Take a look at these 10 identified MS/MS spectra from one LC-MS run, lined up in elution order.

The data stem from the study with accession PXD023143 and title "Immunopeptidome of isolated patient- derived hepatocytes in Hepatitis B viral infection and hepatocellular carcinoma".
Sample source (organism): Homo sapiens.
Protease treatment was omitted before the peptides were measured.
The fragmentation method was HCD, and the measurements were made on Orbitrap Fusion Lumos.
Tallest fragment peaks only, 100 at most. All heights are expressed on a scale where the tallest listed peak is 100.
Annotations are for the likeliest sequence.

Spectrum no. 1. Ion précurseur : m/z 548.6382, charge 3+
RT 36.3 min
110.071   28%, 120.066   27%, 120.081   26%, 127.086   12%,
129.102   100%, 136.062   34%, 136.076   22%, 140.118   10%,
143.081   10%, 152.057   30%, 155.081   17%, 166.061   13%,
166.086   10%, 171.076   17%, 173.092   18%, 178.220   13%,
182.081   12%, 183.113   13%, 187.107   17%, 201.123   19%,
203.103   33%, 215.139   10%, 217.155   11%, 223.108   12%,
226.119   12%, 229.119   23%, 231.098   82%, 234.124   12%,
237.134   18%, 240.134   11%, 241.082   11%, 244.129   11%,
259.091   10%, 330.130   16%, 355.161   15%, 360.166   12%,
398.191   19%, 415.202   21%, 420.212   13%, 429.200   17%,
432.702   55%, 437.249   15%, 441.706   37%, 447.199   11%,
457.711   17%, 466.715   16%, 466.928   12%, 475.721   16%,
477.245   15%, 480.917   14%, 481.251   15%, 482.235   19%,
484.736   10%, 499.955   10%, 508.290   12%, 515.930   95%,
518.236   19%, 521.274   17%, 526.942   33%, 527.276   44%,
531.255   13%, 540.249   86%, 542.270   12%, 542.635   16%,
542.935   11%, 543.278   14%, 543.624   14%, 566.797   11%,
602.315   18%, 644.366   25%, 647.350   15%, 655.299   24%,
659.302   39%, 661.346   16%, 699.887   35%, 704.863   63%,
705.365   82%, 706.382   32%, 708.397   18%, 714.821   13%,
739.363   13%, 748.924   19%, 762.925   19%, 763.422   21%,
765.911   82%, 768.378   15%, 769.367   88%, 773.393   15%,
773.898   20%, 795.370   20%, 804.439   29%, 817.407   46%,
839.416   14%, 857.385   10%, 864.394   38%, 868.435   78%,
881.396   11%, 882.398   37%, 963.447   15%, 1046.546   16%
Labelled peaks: y1 120.066, y7 817.407, y9 1046.546, y11++ 644.366, y12++ 708.397, y13++ 765.911, b2 229.119, b12++ 706.382, b13++ 762.925, y2-H2O 215.139, y12-NH3++ 699.887, a2 201.123, p-H2O+++ 542.635, b13++ isotope 763.422
Candidate sequences:
  LDQKLTKSDRPELT, probability 0.90
Chemical formula: C70H122N20O25; Calculated monoisotopic mass: 1642.8890 Da; Bond coverage: 7 of 13; Protein's organism: Homo sapiens

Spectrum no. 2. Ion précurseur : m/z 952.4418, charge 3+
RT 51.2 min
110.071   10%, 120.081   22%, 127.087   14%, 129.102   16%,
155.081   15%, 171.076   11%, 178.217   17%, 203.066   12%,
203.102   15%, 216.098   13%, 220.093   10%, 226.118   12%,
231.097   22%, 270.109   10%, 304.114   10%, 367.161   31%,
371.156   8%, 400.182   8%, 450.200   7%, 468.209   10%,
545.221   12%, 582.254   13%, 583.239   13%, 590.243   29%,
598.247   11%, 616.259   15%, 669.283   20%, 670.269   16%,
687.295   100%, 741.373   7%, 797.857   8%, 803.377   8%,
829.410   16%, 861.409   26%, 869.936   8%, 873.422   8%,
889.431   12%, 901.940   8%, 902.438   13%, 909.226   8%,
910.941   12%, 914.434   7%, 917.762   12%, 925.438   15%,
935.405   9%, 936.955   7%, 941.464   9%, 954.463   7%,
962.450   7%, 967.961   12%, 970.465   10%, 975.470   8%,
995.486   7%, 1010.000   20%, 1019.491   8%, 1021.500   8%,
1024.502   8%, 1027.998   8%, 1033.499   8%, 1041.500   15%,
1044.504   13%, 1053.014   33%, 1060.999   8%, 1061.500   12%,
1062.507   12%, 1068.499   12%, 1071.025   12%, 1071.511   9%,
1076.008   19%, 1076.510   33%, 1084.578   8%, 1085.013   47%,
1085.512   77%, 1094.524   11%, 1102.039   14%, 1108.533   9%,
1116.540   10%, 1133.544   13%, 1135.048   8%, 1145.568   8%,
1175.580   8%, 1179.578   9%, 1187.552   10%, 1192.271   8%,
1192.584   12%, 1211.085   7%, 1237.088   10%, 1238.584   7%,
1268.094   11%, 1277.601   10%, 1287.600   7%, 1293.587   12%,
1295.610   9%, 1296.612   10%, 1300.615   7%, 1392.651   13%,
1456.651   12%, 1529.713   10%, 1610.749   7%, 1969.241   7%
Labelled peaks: y2 220.093, y6 590.243, y7 687.295, b2 231.097, b7 889.431, b10 1293.587, b11 1456.651, b13++ 861.409, b14++ 910.941, b15++ 967.961, b16++ 1041.500, b17++ 1085.013, b18++ 1133.544, b21++ 1268.094, y2-NH3 203.066, y3-NH3 304.114, y7-H2O 669.283, y7-NH3 670.269, b8-CH4SO 954.463, b11-CH4SO 1392.651, b12-CH4SO 1529.713, b14-H2O++ 901.940, b14-NH3++ 902.438, b17-H2O++ 1076.008, b17-NH3++ 1076.510, a2 203.102, int. PGD 270.109, int. PPGD 367.161, int. PGDT 371.156, int. PPGDT 468.209, int. PPGDTN 582.254, imm. H 110.071, imm. F 120.081, b17++ isotope 1085.512
Candidate sequences:
  TEIM(+15.99)NQREQFYHKVNFSPPGDTNS, probability 0.99
Chemical formula: C123H183N35O42S; Calculated monoisotopic mass: 2854.2981 Da; Bond coverage: 12 of 23; Protein's organism: Homo sapiens

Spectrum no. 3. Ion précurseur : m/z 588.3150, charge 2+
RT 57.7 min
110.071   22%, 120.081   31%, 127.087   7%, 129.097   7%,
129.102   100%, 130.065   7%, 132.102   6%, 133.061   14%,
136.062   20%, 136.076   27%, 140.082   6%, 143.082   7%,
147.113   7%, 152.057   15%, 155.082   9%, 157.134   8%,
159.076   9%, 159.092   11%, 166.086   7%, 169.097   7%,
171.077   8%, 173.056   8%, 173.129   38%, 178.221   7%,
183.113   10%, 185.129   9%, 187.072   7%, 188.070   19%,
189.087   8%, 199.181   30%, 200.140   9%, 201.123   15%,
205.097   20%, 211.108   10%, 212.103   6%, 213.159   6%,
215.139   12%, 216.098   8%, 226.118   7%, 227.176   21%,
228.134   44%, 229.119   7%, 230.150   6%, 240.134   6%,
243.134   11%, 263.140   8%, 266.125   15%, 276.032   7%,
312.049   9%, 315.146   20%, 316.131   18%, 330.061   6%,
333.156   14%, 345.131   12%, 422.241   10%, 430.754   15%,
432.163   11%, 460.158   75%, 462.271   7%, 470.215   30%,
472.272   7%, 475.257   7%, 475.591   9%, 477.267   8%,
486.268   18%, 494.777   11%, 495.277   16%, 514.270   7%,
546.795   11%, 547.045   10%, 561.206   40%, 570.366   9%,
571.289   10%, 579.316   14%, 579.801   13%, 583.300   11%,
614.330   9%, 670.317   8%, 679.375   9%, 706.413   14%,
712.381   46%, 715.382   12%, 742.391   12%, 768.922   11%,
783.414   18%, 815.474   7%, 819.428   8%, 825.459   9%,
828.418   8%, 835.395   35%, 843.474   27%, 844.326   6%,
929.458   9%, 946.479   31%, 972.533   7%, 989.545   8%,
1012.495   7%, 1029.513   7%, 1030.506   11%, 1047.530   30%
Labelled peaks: y1 205.097, y2 333.156, y3 470.215, y4 583.300, y6 783.414, y7 946.479, y8 1047.530, b2 230.150, b6 706.413, b7 843.474, b7++ 422.241, b8++ 486.268, y2-H2O 315.146, y2-NH3 316.131, y7-NH3 929.458, y8-H2O 1029.513, y8-NH3 1030.506, b7-H2O 825.459, b8-H2O++ 477.267, a7 815.474, p-NH3++ 579.801, imm. H 110.071, imm. Y 136.076, imm. W 159.092
Candidate sequences:
  KTYSLLHQW, probability 0.99
Chemical formula: C56H82N14O14; Calculated monoisotopic mass: 1174.6135 Da; Bond coverage: 7 of 8; Protein's organism: Homo sapiens

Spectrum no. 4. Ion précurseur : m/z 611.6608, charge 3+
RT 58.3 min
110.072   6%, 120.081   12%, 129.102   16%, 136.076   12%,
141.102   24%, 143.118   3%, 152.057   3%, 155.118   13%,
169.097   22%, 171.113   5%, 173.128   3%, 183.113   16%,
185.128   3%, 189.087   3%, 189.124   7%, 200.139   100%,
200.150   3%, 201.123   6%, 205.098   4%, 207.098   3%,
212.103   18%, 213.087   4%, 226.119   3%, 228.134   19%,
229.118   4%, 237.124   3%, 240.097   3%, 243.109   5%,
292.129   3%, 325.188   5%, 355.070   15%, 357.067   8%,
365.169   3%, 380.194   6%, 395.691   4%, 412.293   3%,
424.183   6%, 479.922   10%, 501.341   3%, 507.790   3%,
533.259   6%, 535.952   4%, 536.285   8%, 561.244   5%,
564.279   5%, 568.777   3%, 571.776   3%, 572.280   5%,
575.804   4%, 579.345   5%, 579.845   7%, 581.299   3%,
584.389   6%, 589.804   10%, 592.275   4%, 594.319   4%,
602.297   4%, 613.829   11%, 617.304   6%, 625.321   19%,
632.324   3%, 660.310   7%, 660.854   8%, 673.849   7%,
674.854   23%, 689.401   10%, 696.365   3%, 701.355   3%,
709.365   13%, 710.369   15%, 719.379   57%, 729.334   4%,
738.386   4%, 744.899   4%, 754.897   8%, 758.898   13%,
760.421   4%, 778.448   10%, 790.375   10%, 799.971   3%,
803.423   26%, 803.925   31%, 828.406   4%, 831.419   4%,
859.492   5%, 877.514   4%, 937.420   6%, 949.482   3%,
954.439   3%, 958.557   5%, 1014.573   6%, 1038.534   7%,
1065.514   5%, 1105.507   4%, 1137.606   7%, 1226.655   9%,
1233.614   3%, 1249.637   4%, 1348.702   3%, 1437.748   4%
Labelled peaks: y2 189.124, y5 501.341, y8 778.448, y9 877.514, y10 1014.573, y10++ 507.790, y12 1226.655, y12++ 613.829, y14 1437.748, y14++ 719.379, y15++ 754.897, y16++ 803.423, y16+++ 535.952, b2 228.134, b3 325.188, y2-H2O 171.113, y14-H2O++ 710.369, a2 200.139, int. PAPN 380.194, int. KLAV 412.293, int. PNPD 424.183, int. PNPDH 561.244, int. PAPNPD 592.275, int. PNPDHV 660.310, imm. H 110.072, imm. Y 136.076, y16++ isotope 803.925
Candidate sequences:
  NLPAPNPDHVGGYKLAVA, probability 0.99
Chemical formula: C83H129N23O24; Calculated monoisotopic mass: 1831.9581 Da; Bond coverage: 9 of 17; Protein's organism: Homo sapiens

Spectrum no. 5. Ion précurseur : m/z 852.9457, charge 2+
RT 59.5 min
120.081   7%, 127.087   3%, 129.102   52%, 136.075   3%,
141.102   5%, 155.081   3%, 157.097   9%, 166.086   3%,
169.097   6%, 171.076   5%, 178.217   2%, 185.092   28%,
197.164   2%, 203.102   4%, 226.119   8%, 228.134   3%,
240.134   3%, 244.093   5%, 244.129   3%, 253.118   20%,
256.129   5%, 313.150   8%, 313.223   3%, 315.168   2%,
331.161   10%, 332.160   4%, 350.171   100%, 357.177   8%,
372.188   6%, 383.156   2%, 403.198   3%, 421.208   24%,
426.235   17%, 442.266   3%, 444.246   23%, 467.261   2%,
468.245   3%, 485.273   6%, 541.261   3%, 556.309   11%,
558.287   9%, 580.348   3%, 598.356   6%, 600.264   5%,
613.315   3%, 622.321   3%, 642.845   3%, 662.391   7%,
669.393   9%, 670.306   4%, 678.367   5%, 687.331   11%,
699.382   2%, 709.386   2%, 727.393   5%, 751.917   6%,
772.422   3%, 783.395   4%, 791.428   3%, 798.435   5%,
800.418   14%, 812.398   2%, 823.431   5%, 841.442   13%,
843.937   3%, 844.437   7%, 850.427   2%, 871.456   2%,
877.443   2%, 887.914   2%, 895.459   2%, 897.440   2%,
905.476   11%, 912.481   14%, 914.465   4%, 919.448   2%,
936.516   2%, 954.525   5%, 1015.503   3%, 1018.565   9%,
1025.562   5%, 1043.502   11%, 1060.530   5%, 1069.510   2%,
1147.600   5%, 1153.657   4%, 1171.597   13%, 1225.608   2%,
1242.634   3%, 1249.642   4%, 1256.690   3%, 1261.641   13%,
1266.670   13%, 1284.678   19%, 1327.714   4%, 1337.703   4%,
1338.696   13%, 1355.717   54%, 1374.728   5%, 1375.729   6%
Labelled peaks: y1 166.086, y2 253.118, y3 350.171, y4 421.208, y6 662.391, y7 791.428, y8 905.476, y9 1018.565, y10 1147.600, y11 1261.641, y12 1374.728, y13++ 751.917, b3 331.161, b4 444.246, b5 558.287, b6 687.331, b7 800.418, b8 914.465, b9 1043.502, b10 1171.597, b11 1284.678, b11++ 642.845, b12 1355.717, b12++ 678.367, y3-H2O 332.160, y4-H2O 403.198, y11-H2O++ 622.321, b3-H2O 313.150, b4-H2O 426.235, b5-NH3 541.261, b6-NH3 670.306, b7-NH3 783.395, b8-NH3 897.440, b11-H2O 1266.670, b12-H2O 1337.703, b12-NH3 1338.696, a7 772.422, a9 1015.503, a11 1256.690, a12 1327.714, p-H2O++ 843.937, p-NH3++ 844.437, int. AP-CO 141.102, int. PS-CO 157.097, int. AP 169.097, int. PS 185.092, int. LN 228.134, int. NE 244.093, int. DK 244.129, int. APS 256.129, int. KIA 313.223, int. LNE 357.177, int. NEK 372.188, int. EKIA 442.266, int. KLNE 485.273, imm. F 120.081, y12 isotope 1375.729
Candidate sequences:
  SDKLNEINEKIAPSF, probability 0.99
Chemical formula: C75H121N19O26; Calculated monoisotopic mass: 1703.8730 Da; Bond coverage: 13 of 14; Protein's organism: Homo sapiens

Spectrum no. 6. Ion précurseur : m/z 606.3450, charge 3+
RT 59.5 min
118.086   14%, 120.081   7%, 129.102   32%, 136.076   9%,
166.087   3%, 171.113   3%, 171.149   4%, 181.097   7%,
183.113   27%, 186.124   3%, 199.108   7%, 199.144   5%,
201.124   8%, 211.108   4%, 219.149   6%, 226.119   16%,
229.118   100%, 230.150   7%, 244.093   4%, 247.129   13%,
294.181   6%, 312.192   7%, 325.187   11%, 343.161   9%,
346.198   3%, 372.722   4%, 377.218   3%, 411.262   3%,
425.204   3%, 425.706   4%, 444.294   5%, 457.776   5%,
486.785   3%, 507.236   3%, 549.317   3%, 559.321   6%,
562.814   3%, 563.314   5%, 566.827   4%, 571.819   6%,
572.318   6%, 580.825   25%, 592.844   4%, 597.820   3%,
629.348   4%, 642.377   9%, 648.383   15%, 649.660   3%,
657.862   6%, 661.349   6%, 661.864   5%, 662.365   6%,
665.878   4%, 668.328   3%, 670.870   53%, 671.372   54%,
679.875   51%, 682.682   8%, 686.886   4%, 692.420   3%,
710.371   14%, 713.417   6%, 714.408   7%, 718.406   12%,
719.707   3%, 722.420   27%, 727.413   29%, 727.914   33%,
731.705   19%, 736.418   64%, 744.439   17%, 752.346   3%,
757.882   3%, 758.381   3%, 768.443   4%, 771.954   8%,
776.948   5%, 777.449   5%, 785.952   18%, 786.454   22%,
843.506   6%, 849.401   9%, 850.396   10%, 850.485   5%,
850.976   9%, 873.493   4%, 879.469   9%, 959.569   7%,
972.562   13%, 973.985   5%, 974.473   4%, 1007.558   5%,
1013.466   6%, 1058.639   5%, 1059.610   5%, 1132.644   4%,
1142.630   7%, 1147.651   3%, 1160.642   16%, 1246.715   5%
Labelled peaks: y1 118.086, y2 247.129, y3 346.198, b4 549.317, b5 648.383, b7 873.493, b8 972.562, b8++ 486.785, b10 1160.642, b10++ 580.825, b11++ 629.348, b12++ 679.875, b13++ 736.418, b14++ 785.952, y2-H2O 229.118, y14-NH3++ 768.443, b10-H2O 1142.630, b10-H2O++ 571.819, b10-NH3++ 572.318, b12-H2O++ 670.870, a10 1132.644, int. TP-CO 171.113, int. TP-H2O 181.097, int. TP 199.108, int. PQ 226.119, int. PTL-H2O 294.181, int. PTL 312.192, int. VPQ 325.187, int. PTLV 411.262, imm. Y 136.076, b12-H2O++ isotope 671.372, b14++ isotope 786.454
Candidate sequences:
  YTRKVPQVSTPTLVEV, probability 0.99
Chemical formula: C82H137N21O25; Calculated monoisotopic mass: 1816.0094 Da; Bond coverage: 10 of 15; Protein's organism: Bos taurus

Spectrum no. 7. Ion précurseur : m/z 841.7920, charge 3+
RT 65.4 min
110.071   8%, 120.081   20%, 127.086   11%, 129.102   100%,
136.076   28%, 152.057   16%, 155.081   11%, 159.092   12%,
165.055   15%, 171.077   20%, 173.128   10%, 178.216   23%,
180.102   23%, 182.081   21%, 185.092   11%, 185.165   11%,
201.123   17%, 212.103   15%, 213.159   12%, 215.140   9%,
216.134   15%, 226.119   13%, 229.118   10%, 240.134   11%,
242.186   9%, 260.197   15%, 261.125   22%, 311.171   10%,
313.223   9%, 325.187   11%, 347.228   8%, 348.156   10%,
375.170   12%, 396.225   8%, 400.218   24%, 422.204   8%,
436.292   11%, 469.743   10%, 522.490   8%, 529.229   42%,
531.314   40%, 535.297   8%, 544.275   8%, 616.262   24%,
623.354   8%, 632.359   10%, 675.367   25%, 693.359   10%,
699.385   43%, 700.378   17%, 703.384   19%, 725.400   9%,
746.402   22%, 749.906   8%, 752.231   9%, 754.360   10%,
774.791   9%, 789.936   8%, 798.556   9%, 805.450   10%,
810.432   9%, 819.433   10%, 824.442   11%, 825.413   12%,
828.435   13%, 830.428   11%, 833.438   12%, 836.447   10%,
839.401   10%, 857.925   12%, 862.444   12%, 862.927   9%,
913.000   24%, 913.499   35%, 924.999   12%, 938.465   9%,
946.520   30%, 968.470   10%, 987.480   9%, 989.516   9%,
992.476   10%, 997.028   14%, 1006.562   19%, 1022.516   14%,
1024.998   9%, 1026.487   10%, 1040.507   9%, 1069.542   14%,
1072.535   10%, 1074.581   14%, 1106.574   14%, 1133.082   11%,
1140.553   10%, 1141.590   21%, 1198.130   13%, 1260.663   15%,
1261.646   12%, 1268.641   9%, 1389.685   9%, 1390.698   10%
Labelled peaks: y2 260.197, y3 347.228, y5 531.314, y7 675.367, y8 746.402, y10 946.520, y11 1074.581, y12 1260.663, y13 1389.685, y17++ 913.000, y22++ 1141.590, y23++ 1198.130, b2 242.186, b3 313.223, b7 699.385, b10 1006.562, b12++ 632.359, b13++ 725.400, b17++ 924.999, b19++ 997.028, y19-H2O++ 989.516, y22-NH3++ 1133.082, b12-H2O++ 623.354, int. LASQ 400.218, int. PPLK 436.292, imm. W 159.092, y17++ isotope 913.499, y13 isotope 1390.698
Candidate sequences:
  KLASQGNPPLKEWQSLAGSPSSKL, probability 0.99
Chemical formula: C112H183N31O35; Calculated monoisotopic mass: 2522.3493 Da; Bond coverage: 14 of 23; Protein's organism: Homo sapiens

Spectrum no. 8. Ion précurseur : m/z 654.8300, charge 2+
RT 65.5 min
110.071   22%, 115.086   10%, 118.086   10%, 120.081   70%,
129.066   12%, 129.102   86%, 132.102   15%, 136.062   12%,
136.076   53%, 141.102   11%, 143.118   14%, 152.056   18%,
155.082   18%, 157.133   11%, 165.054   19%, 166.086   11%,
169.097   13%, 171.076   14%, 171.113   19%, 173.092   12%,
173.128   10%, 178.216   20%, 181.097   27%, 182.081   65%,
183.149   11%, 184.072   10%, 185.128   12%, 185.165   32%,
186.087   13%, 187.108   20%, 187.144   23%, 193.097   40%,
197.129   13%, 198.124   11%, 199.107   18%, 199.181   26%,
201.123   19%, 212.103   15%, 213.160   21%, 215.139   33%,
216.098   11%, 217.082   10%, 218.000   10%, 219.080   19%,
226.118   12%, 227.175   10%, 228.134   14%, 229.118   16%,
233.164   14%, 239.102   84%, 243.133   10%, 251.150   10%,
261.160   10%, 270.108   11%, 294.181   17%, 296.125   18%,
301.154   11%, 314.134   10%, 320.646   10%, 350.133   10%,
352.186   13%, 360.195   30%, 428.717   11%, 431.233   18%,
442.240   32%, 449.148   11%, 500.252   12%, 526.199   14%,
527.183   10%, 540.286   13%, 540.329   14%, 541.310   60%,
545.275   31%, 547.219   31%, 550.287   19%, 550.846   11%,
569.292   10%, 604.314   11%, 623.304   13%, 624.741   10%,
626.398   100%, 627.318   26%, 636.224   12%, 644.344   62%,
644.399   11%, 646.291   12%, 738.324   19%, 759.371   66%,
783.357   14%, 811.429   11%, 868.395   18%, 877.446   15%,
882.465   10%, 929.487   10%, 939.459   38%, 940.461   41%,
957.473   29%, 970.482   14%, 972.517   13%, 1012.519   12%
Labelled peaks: y1 182.081, y2 239.102, y3 352.186, y5 550.287, b2 213.160, b3 360.195, b4 431.233, b5 545.275, b6 644.344, b7 759.371, b9 957.473, b6-NH3 627.318, b9-H2O 939.459, a2 185.165, int. DPT-H2O 296.125, int. DPT 314.134, imm. Y 136.076, b9-H2O isotope 940.461
Candidate sequences:
  LVM(+15.99)ANVDPTIGY, probability 0.99
Chemical formula: C58H93N13O19S; Calculated monoisotopic mass: 1307.6431 Da; Bond coverage: 9 of 11; Protein's organism: Homo sapiens

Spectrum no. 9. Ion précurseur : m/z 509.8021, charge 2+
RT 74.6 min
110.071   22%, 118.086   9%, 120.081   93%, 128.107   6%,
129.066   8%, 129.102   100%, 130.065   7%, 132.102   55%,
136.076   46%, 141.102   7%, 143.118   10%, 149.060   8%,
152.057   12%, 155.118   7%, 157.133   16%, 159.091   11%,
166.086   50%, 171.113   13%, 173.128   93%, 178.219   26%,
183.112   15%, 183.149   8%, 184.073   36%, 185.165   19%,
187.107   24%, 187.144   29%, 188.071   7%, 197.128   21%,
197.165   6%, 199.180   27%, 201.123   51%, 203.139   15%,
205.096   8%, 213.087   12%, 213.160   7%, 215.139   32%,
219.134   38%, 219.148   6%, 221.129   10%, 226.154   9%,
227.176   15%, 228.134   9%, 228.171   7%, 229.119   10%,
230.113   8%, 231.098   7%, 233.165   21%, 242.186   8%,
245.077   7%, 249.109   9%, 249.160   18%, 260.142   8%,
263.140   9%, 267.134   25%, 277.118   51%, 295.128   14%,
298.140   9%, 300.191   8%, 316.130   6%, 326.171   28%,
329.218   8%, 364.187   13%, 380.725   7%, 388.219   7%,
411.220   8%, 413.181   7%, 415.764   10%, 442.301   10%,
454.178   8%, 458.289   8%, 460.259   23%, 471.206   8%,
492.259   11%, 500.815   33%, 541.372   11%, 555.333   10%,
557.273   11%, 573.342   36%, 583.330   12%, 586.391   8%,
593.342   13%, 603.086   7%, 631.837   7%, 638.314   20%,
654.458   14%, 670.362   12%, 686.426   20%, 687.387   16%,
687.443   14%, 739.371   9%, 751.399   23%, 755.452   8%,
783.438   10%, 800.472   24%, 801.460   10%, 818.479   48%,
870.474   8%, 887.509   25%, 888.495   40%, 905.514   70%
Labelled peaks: y1 132.102, y2 219.134, y6 687.443, y7 818.479, y8 905.514, b2 201.123, b4 460.259, b5 573.342, b6 686.426, b7 800.472, b8 887.509, y7-NH3 801.460, y8-NH3 888.495, b2-H2O 183.112, b5-H2O 555.333, b7-NH3 783.438, b8-NH3 870.474, a2 173.128
Candidate sequences:
  ISMKILNSL, probability 0.99
Chemical formula: C45H83N11O13S; Calculated monoisotopic mass: 1017.5893 Da; Bond coverage: 8 of 8; Protein's organism: Homo sapiens

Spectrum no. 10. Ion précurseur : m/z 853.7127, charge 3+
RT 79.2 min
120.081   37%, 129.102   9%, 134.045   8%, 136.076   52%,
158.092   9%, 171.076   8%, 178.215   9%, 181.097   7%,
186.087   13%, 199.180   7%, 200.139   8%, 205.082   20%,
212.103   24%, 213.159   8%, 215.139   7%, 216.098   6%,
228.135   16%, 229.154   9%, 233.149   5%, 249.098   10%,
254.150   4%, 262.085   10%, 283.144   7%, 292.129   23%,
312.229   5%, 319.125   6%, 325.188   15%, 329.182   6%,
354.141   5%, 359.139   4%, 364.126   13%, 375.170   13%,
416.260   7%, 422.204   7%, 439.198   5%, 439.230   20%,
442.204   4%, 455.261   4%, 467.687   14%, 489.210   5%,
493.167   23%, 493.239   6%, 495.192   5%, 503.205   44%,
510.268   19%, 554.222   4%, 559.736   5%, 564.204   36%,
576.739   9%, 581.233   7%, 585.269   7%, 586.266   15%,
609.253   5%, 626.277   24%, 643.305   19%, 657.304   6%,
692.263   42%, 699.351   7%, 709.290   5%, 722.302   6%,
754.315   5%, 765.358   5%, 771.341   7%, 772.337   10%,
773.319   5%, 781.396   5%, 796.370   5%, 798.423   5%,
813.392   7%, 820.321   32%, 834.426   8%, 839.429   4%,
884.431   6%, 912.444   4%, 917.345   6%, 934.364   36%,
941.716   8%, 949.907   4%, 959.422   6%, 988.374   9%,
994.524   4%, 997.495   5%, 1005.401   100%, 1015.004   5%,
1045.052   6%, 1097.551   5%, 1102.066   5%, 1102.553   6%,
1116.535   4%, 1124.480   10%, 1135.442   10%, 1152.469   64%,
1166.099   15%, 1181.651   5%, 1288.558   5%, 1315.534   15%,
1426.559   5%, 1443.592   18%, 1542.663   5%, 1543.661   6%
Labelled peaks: y1 134.045, y2 205.082, y3 319.125, y6 643.305, y10 1116.535, b2 249.098, b3 364.126, b4 493.167, b5 564.204, b6 692.263, b7 820.321, b8 934.364, b8++ 467.687, b9 1005.401, b9++ 503.205, b10 1152.469, b10++ 576.739, b11 1315.534, b12 1443.592, b12++ 722.302, b13 1542.663, y6-NH3 626.277, y7-H2O 772.337, y7-NH3 773.319, b8-NH3 917.345, b9-NH3 988.374, b10-NH3 1135.442, b12-NH3 1426.559, b16-H2O++ 949.907, a10 1124.480, int. NA-CO 158.092, int. NA 186.087, int. QV-CO 200.139, int. PN 212.103, int. VL 213.159, int. QV 228.135, int. NM(+15.99) 262.085, int. YQ 292.129, int. PNL 325.188, int. NM(+15.99)P 359.139, int. LNM(+15.99) 375.170, int. FYQ 439.198, int. PNLN 439.230, int. AQQN 442.204, int. QVLN 455.261, int. PNLNA 510.268, imm. F 120.081, imm. Y 136.076, b13 isotope 1543.661
Candidate sequences:
  (-17.03)-QHDEAQQNAFYQVLNM(+15.99)PNLNAD, probability 0.99
Chemical formula: C109H159N31O39S; Calculated monoisotopic mass: 2558.1132 Da; Bond coverage: 16 of 21; Protein's organism: Staphylococcus aureus